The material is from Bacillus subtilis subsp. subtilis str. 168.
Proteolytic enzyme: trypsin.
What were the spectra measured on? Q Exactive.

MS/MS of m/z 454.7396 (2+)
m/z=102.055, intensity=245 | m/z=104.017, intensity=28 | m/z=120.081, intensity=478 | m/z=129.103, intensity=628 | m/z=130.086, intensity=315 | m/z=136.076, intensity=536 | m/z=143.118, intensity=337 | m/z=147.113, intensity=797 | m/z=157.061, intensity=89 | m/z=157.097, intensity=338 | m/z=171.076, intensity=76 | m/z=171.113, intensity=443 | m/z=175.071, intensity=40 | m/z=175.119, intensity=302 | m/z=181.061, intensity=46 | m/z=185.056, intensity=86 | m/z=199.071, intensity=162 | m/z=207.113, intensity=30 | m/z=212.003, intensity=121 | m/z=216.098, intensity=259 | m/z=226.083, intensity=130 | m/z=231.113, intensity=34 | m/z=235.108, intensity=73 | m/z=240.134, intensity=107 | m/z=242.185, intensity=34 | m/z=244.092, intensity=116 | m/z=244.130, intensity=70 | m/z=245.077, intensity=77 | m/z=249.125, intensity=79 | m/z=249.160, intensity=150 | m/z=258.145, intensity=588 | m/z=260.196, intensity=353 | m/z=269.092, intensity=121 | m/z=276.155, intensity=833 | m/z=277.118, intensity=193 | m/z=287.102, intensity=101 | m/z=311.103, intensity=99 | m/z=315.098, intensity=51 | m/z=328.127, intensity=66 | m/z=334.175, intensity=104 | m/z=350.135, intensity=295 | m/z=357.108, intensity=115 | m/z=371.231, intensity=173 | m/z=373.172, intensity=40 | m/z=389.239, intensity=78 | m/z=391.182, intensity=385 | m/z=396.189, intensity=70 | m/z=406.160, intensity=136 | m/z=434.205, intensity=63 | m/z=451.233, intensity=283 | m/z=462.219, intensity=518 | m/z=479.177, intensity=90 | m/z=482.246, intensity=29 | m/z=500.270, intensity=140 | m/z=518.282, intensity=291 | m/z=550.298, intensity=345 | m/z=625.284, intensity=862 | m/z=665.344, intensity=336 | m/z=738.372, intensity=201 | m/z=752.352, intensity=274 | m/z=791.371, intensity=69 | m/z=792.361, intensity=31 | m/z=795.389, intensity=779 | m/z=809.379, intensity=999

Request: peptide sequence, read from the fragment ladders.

A neutral mass of 907.465 Da follows from the precursor at m/z 454.7396 with charge 2+.

y ladder as read from the C-terminus, with water plus a proton (19.018) as the base:
y1 147.113: +128.095 = K
y2 276.155: +129.042 = E
y3 391.182: +115.027 = D
y4 462.219: +71.037 = A
y5 625.284: +163.065 = Y
y6 738.372: +113.088 = L/I
y7 795.389: +57.017 = G
From: last y ion; to: whole peptide (MH+); difference: 113.08 = L/I

Peptide match LGIYADEK; calc. mass 907.465 Da. These steps cannot tell L from I.

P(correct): 0.99
Fragment annotation: y1 147.11 | y2 276.16 | y3 391.18 | y4 462.22 | y5 625.28 | y6 738.37 | y7 795.39 | b2 171.11 | y1-H2O 129.10 | y1-NH3 130.09 | y2-H2O 258.15 | y3-H2O 373.17 | a2 143.12 | int. YA-CO 207.11 | int. YA 235.11 | int. DE 245.08 | int. GIY 334.18 | int. YAD 350.14 | int. YADE 479.18 | E immonium 102.06 | Y immonium 136.08